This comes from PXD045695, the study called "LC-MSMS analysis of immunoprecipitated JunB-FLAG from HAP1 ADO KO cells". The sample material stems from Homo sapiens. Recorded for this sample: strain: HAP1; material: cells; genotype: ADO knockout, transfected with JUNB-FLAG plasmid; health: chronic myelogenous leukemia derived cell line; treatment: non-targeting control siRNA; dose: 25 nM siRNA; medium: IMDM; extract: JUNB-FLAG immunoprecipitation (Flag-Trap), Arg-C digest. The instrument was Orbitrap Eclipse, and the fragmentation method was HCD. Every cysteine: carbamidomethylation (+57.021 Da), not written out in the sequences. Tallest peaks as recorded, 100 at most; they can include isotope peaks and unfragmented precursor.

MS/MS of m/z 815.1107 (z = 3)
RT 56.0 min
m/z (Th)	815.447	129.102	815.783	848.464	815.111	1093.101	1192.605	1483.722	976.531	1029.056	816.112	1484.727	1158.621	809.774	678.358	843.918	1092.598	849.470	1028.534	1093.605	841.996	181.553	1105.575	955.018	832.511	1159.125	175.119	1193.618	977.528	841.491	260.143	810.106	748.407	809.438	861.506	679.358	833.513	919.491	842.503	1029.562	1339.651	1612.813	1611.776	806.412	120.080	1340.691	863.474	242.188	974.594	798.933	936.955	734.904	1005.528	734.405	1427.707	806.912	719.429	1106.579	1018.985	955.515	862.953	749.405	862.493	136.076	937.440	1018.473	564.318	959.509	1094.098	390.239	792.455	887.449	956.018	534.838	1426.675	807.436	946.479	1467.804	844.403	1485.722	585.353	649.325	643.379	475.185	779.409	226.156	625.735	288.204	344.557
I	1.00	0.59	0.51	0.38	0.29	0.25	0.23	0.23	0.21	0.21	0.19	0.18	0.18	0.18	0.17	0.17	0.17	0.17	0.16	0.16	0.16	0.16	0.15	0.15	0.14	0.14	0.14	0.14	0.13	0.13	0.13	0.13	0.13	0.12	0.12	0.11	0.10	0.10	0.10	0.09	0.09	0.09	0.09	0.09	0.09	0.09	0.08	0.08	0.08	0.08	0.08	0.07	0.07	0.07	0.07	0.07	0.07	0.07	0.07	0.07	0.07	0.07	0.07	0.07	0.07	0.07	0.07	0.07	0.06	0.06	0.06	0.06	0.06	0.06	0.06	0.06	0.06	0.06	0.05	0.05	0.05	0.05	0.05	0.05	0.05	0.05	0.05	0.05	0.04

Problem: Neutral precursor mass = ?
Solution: The m/z less the proton mass (1.00728), all multiplied by 3, is 2442.310 Da.

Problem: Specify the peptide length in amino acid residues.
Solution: The peptide is 21 residues long.

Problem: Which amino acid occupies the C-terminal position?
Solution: Arginine (R)

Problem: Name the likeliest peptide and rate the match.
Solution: KMKFALLKGSFSEQGINEFLR
Reliability: 99%
Lower-ranked matches: none found

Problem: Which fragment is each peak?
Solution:
848.464,y7
815.111,p³⁺
1093.101,y19²⁺ iso1
1192.605,y10
1483.722,y13
976.531,y8
1484.727,y13 iso1
809.774,p-NH3³⁺ iso1
678.358,y5
1092.598,y19²⁺
849.470,y7 iso1
1028.534,y18²⁺
1093.605,y19²⁺ iso2
1105.575,y9
955.018,y17²⁺
832.511,b7
175.119,y1
1193.618,y10 iso1
977.528,y8 iso1
260.143,b2
810.106,p-NH3³⁺ iso2
809.438,p-NH3³⁺
679.358,y5 iso1
833.513,b7 iso1
919.491,y16²⁺
1339.651,y11
806.412,y14²⁺
120.080,F immonium
242.188,int LK
734.904,b13²⁺ iso1
734.405,b13²⁺
806.912,y14²⁺ iso1
719.429,b6
1106.579,y9 iso1
955.515,y17²⁺ iso1
862.953,y15²⁺
564.318,y4
959.509,y8-NH3
1094.098,y19²⁺ iso3
956.018,y17²⁺ iso2
1467.804,b13
1485.722,y13 iso2
288.204,y2

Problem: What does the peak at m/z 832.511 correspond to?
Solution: The m/z 832.511 peak is b7, meaning the first 7 residues (KMKFALL), charge 1+.

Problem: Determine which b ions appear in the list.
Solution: b2, b6, b7 and b13.

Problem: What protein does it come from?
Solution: Protein disulfide-isomerase A6 (PDIA6, Q15084), residues 366 to 386.